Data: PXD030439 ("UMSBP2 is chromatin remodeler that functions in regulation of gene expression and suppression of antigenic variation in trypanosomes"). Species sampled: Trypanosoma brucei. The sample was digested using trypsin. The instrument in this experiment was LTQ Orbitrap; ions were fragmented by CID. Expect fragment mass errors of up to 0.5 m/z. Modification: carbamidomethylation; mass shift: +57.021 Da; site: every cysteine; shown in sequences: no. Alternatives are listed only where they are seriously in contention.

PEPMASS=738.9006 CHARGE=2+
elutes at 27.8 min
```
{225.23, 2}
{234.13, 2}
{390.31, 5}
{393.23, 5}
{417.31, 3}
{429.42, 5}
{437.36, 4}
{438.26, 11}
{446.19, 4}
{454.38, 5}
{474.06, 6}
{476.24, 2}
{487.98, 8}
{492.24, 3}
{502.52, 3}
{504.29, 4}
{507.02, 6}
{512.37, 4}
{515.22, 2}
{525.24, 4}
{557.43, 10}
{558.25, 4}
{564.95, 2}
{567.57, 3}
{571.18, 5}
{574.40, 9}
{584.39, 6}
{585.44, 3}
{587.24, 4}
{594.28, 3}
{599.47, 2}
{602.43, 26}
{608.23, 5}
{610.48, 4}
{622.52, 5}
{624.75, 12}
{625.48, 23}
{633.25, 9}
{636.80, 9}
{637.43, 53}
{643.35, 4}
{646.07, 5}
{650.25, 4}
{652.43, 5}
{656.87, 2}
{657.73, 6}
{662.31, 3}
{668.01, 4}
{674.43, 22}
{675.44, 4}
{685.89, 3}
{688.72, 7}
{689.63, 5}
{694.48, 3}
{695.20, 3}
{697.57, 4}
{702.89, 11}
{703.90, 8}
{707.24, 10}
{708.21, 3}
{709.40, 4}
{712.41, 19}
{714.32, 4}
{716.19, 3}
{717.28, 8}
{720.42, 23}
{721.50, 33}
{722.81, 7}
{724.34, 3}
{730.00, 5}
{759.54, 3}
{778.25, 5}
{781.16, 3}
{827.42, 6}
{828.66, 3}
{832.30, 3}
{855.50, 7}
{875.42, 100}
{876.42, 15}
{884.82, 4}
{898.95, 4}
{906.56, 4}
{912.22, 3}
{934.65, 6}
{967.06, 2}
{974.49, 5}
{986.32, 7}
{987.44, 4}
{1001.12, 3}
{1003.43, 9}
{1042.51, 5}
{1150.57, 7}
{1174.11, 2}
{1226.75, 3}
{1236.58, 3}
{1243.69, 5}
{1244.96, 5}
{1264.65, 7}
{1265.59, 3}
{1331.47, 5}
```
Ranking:
1. LVGGFQPGVM[Oxidation]QISK - very high
Chemical formula: C66H109N17O19S; Monoisotopic mass: 1475.7806 Da; Precursor error: +4.1 ppm; Explained intensity: 34%; Backbone bonds with an ion: 7 of 13; Protein: Flagellum-adhesion glycoprotein (Tb08.10J17.170, Q581C1); Position in protein: 202-215; Neutral mass: 1475.787 Da
Fragment matches:
234.13	y2
438.26	y8 2+
446.19	a5
574.40	a6
584.39	b6-H2O
602.43	b6
633.25	y12 2+
721.50	y6
855.50	b9
875.42	y8
876.42	y8 iso1
1003.43	y9
1150.57	y10
1243.69	b12
1264.65	y12
1265.59	y12 iso1